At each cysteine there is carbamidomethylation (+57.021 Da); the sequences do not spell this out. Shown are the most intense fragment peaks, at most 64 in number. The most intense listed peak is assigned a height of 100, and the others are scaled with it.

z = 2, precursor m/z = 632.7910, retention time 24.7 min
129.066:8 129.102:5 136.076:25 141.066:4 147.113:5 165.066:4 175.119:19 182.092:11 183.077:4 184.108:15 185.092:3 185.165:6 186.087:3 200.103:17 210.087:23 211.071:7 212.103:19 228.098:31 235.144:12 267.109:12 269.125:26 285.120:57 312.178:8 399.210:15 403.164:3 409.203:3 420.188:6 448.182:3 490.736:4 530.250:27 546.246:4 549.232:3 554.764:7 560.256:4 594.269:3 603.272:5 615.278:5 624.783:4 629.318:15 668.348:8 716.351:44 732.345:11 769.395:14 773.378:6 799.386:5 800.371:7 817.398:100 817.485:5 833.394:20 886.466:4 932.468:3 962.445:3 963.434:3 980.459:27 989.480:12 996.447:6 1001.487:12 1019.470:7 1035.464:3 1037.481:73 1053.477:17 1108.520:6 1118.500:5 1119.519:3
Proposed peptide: (ac)-NAGYTSVMSHR (fairly high, 85%)
Modifications: acetylation on the N-terminus | Mass error: +0.7 ppm | Matched intensity: 68% | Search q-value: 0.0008 | Source protein: Enolase (eno, A5FN12) | Residues: 360-370 | Protein's organism: Flavobacterium johnsoniae | Measured neutral mass: 1263.567 Da | Residues the ladder does not order: none
Matched peaks:
129.066 8 a1
129.102 5 unassigned
136.076 25 immonium Y
141.066 4 unassigned
147.113 5 unassigned
165.066 4 unassigned
175.119 19 y1
182.092 11 unassigned
183.077 4 unassigned
184.108 15 unassigned
185.092 3 unassigned
185.165 6 unassigned
186.087 3 unassigned
200.103 17 a2
210.087 23 b2-H2O
211.071 7 b2-NH3
212.103 19 unassigned
228.098 31 b2
235.144 12 unassigned
267.109 12 b3-H2O
269.125 26 unassigned
285.120 57 b3
312.178 8 y2
399.210 15 y3
403.164 3 unassigned
409.203 3 y7²⁺
420.188 6 a4
448.182 3 b4
490.736 4 y8²⁺
530.250 27 y4
546.246 4 y10-NH3²⁺
549.232 3 b5
554.764 7 y10²⁺
560.256 4 unassigned
594.269 3 unassigned
603.272 5 unassigned
615.278 5 unassigned
624.783 4 unassigned
629.318 15 y5
668.348 8 unassigned
716.351 44 y6
732.345 11 unassigned
769.395 14 unassigned
773.378 6 unassigned
799.386 5 y7-H2O
800.371 7 y7-NH3
817.398 100 y7
817.485 5 unassigned
833.394 20 unassigned
886.466 4 unassigned
932.468 3 unassigned
962.445 3 y8-H2O
963.434 3 y8-NH3
980.459 27 y8
989.480 12 unassigned
996.447 6 unassigned
1001.487 12 unassigned
1019.470 7 y9-H2O
1035.464 3 unassigned
1037.481 73 y9
1053.477 17 unassigned
1108.520 6 y10
1118.500 5 unassigned
1119.519 3 unassigned

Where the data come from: organism=Flavobacterium johnsoniae UW101. Recorded for this sample: strain: UW101; extract: SDS-PAGE gel bands, trypsin digest. The peptides result from digestion with trypsin. Measured on Orbitrap Fusion Lumos.